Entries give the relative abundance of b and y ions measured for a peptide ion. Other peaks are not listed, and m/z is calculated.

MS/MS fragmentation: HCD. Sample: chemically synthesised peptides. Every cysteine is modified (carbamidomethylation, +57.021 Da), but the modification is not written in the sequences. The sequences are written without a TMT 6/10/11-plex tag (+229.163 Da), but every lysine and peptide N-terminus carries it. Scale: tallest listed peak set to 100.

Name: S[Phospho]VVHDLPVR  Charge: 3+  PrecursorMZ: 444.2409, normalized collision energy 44
175.119 | 88 "y1"
186.124 | 2 "y3^2"
274.187 | 9 "y2"
366.686 | 9 "b4^2"
368.709 | 13 "y6^2"
371.240 | 67 "y3"
397.169 | 33 "b1"
424.199 | 17 "b5^2"
484.324 | 100 "y4"
496.237 | 4 "b2"
595.305 | 27 "b3"
599.351 | 49 "y5"
736.410 | 8 "y6"

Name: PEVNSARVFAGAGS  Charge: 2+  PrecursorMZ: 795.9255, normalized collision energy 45
106.050 | 9 "y1"
163.071 | 19 "y2"
234.108 | 3 "y3"
291.130 | 5 "y4"
327.223 | 2 "b1"
362.167 | 5 "y5"
456.266 | 100 "b2"
492.277 | 21 "b7^2"
509.235 | 6 "y6"
555.334 | 48 "b3"
608.304 | 2 "y7"
669.377 | 52 "b4"
679.375 | 2 "b11^2"
756.409 | 42 "b5"
764.405 | 8 "y8"
827.446 | 24 "b6"
835.442 | 12 "y9"
922.474 | 9 "y10"
1036.517 | 10 "y11"
1135.585 | 19 "y12"
1264.628 | 4 "y13"

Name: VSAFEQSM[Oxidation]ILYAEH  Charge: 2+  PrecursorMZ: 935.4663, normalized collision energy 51
156.077 | 100 "y1"
285.119 | 5 "y2"
329.239 | 39 "b1"
356.156 | 3 "y3"
416.271 | 46 "b2"
487.308 | 71 "b3"
634.376 | 45 "b4"
763.419 | 30 "b5"
891.477 | 10 "b6"
978.509 | 5 "b7"

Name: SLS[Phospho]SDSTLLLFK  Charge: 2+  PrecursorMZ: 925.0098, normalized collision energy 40
317.202 | 58 "b1"
376.276 | 100 "y1"
430.286 | 26 "b2"
523.344 | 74 "y2"
636.428 | 45 "y3"
749.512 | 28 "y4"
862.596 | 7 "y5"
963.644 | 6 "y6"
1050.676 | 19 "y7"
1165.703 | 3 "y8"
1252.735 | 4 "y9"

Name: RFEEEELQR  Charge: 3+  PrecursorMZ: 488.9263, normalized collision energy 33
175.119 | 58 "y1"
193.639 | 6 "b1^2"
303.178 | 21 "y2"
331.695 | 23 "b3^2"
386.271 | 4 "b1"
396.216 | 17 "b4^2"
416.262 | 35 "y3"
460.737 | 40 "b5^2"
525.259 | 100 "b6^2"
545.304 | 35 "y4"
581.801 | 54 "b7^2"
645.830 | 36 "b8^2"
674.347 | 29 "y5"
803.389 | 19 "y6"
1049.510 | 11 "b6"

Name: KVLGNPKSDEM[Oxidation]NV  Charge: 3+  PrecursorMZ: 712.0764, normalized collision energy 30
232.129 | 22 "y2"
294.218 | 22 "b1^2"
343.752 | 44 "b2^2"
379.165 | 12 "y3"
400.294 | 71 "b3^2"
428.805 | 27 "b4^2"
485.826 | 100 "b5^2"
508.207 | 10 "y4"
582.792 | 29 "y8^2"
587.428 | 12 "b1"
712.981 | 51 "b7^2"
756.497 | 17 "b8^2"
814.011 | 54 "b9^2"
856.602 | 5 "b4"
878.532 | 46 "b10^2"
952.050 | 20 "b11^2"
970.645 | 27 "b5"
1164.577 | 20 "y8"
1335.641 | 10 "y10"

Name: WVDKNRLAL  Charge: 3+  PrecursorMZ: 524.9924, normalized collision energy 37
132.102 | 15 "y1"
203.139 | 13 "y2"
416.250 | 24 "b1"
472.324 | 100 "y4"
494.305 | 35 "b4^2"
515.318 | 16 "b2"
529.830 | 8 "y7^2"
551.326 | 29 "b5^2"
579.364 | 24 "y8^2"
586.367 | 6 "y5"
630.345 | 50 "b3"
685.919 | 3 "b7^2"
1157.720 | 2 "y8"
1257.747 | 3 "b6"

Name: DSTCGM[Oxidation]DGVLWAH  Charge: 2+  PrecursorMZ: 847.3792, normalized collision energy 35
156.077 | 100 "y1"
227.114 | 38 "y2"
345.197 | 15 "b1"
413.193 | 14 "y3"
432.229 | 4 "b2"
526.277 | 5 "y4"
533.277 | 7 "b3"
682.367 | 2 "y6"
693.307 | 9 "b4"
750.329 | 9 "b5"
897.364 | 3 "b6"
1012.391 | 6 "b7"
1069.413 | 10 "b8"
1168.481 | 13 "b9"
1281.565 | 9 "b10"
1467.645 | 1 "b11"
1538.682 | 2 "b12"

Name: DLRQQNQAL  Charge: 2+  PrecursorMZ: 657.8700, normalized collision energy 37
132.102 | 11 "y1"
203.139 | 11 "y2"
345.197 | 44 "b1"
371.724 | 11 "b4^2"
435.753 | 11 "b5^2"
458.281 | 15 "b2"
492.775 | 33 "b6^2"
556.804 | 100 "b7^2"
592.323 | 48 "b8^2"
614.382 | 11 "b3"
742.441 | 4 "b4"
857.459 | 11 "y7"
870.500 | 4 "b5"
970.543 | 59 "y8"
984.542 | 7 "b6"

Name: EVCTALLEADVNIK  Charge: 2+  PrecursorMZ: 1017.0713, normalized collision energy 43
359.213 | 100 "b1"
376.276 | 55 "y1"
458.281 | 34 "b2"
489.360 | 18 "y2"
603.403 | 15 "y3"
618.312 | 25 "b3"
702.471 | 13 "y4"
719.360 | 26 "b4"
790.397 | 39 "b5"
817.498 | 3 "y5"
888.535 | 4 "y6"
903.481 | 24 "b6"
1016.565 | 7 "b7"
1017.578 | 4 "y7"
1130.662 | 1 "y8"
1145.607 | 4 "b8"
1216.645 | 1 "b9"
1331.671 | 4 "b10"

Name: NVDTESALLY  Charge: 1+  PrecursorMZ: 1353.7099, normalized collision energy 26
344.213 | 4 "b1"
443.282 | 8 "b2"
558.308 | 22 "b3"
659.356 | 7 "b4"
788.399 | 26 "b5"
875.431 | 21 "b6"
946.468 | 51 "b7"
1059.552 | 100 "b8"
1172.636 | 99 "b9"

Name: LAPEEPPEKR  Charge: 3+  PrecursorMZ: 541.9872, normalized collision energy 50
175.119 | 46 "y1"
266.692 | 19 "y2^2"
331.213 | 1 "y3^2"
343.254 | 87 "b1"
379.740 | 8 "y4^2"
414.291 | 100 "b2"
428.266 | 30 "y5^2"
492.787 | 1 "y6^2"
511.344 | 4 "b3"
532.377 | 13 "y2"
557.309 | 1 "y7^2"
605.835 | 3 "y8^2"
640.387 | 29 "b4"
661.419 | 2 "y3"
758.472 | 12 "y4"
769.429 | 10 "b5"
855.525 | 20 "y5"
984.568 | 2 "y6"
1113.610 | 2 "y7"
1210.663 | 3 "y8"

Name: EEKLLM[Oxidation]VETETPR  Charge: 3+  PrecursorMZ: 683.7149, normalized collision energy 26
175.119 | 23 "y1"
272.172 | 18 "y2"
359.213 | 16 "b1"
373.219 | 81 "y3"
423.260 | 22 "b3^2"
479.802 | 47 "b4^2"
488.255 | 12 "b2"
502.262 | 5 "y4"
536.344 | 100 "b5^2"
603.310 | 34 "y5"
609.862 | 47 "b6^2"
659.396 | 26 "b7^2"
723.918 | 46 "b8^2"
732.352 | 12 "y6"
774.441 | 11 "b9^2"
781.445 | 8 "y11^2"
831.421 | 16 "y7"
838.963 | 53 "b10^2"
845.966 | 10 "y12^2"
889.487 | 24 "b11^2"
938.013 | 6 "b12^2"
978.456 | 11 "y8"